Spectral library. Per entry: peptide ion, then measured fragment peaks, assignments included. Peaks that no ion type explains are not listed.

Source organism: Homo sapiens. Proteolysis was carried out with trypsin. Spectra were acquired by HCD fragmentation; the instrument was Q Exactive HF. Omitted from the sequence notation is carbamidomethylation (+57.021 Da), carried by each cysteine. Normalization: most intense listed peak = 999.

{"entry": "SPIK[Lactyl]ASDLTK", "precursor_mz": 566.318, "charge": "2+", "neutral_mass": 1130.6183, "mz": [248.161, 361.242, 522.796, 634.341, 834.460, 947.552], "I": [358, 287, 384, 731, 999, 319], "label": ["y2", "y3", "y9++", "y6", "y7", "y8"]}
Estimated probability: 0.90